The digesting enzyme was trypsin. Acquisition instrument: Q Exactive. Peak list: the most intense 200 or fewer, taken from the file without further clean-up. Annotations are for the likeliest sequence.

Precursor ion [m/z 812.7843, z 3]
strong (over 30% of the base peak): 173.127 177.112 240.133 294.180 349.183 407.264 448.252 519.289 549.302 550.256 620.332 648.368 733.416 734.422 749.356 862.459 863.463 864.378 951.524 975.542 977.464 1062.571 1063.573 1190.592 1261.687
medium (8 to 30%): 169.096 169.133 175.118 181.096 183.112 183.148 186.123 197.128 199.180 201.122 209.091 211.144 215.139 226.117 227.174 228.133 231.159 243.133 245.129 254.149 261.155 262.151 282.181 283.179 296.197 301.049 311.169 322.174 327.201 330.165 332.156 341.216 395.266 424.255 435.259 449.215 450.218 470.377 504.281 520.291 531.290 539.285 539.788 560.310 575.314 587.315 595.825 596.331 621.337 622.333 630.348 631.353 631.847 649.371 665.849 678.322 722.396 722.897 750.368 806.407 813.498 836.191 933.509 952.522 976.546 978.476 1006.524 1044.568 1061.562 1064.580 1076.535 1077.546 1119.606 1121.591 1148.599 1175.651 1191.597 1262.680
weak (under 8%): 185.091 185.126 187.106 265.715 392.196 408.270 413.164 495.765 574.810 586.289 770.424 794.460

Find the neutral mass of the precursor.
It is 2435.331 Da, since (m/z − 1.00728) × 3 gives that value.

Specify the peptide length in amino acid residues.
Residue count: 25.

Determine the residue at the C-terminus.
R, arginine.

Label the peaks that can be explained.
862.459 -> y8 | 620.332 -> y6 | 1062.571 -> y10 | 733.416 -> y7 | 975.542 -> y9 | 519.289 -> y5 | 951.524 -> b10 | 448.252 -> y4 | 349.183 -> y3 | 173.127 -> a2 | 734.422 -> y7 13C | 863.463 -> y8 13C | 1063.573 -> y10 13C | 1261.687 -> b14 | 240.133 -> int(APA) | 175.118 -> y1 | 201.122 -> b2 | 1262.680 -> b14 13C | 560.310 -> b12 2+ | 631.353 -> b14 2+ | 262.151 -> y2 | 621.337 -> y6 13C | 933.509 -> b10-H2O | 327.201 -> int(AAAL) | 215.139 -> int(LT) | 169.096 -> int(AP) | 311.169 -> int(APAA) | 595.825 -> b13 2+ | 952.522 -> b10 13C | 296.197 -> b3-H2O | 976.546 -> y9 13C | 1119.606 -> b12 | 183.112 -> b2-H2O | 1044.568 -> b22 2+ | 197.128 -> int(LT-H2O) | 1175.651 -> y11 | 424.255 -> b5-H2O | 243.133 -> int(LE) | 332.156 -> y3-NH3 | 330.165 -> int(SLE) | 1064.580 -> y10 13C2 | 520.291 -> y5 13C | 245.129 -> y2-NH3 | 722.396 -> b16-H2O 2+ | 596.331 -> b13 2+ 13C | 770.424 -> y16-NH3 2+ | 187.106 -> int(VS) | 185.126 -> int(AL)

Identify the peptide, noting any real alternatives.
{"ISIGALTHSAPAAALSLELTAVSSR": "almost certain, 99%"}

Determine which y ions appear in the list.
y1, y2, y3, y4, y5, y6, y7, y8, y9, y10 and y11.

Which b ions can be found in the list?
b2, b10, b12, b13, b14 and b22.